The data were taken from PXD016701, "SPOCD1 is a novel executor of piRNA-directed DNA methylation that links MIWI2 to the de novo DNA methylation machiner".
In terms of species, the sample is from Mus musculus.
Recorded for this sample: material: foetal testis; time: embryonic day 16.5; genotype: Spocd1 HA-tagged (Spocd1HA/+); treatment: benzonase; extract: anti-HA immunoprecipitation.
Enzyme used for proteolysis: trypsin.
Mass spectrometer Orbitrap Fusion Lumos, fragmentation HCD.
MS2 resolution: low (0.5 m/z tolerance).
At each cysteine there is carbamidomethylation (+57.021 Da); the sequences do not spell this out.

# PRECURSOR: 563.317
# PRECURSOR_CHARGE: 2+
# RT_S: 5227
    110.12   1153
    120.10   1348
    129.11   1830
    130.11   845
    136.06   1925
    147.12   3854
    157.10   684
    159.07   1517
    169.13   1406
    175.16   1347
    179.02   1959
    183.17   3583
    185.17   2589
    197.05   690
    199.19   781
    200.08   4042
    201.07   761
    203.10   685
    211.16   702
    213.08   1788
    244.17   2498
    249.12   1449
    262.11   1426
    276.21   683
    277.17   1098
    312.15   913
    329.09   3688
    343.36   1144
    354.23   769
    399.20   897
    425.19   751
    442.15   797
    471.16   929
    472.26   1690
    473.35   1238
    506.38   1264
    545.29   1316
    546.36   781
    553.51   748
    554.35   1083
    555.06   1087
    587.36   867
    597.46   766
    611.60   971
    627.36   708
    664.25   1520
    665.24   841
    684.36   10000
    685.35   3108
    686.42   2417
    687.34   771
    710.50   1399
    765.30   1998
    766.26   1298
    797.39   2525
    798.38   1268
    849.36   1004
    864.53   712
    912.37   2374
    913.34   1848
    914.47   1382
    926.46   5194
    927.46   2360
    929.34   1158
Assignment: AQELPDLALR (high, 99%)
Formula: C49H84N14O16
Calculated mass: 1124.6190 Da
Matched intensity: 39%
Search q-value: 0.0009
Protein match: SPOC domain-containing protein 1 (Spocd1, B1ASB6)
Organism: Mus musculus
Neutral mass: 1124.619 Da
Ions assigned: {"y(1)": 175.16, "y(4)": 472.26, "y(5)": 587.36, "y(6)": 684.36, "y(7)": 797.39, "y(7)(2+)": 399.20, "y(8)": 926.46, "b(2)": 200.08, "b(3)": 329.09, "b(4)": 442.15, "y(1)-18": 157.10, "b(3)-17": 312.15, "b(4)-17": 425.19, "prec-18(2+)": 554.35, "y(6) M+1": 685.35, "y(7) M+1": 798.38, "y(8) M+1": 927.46}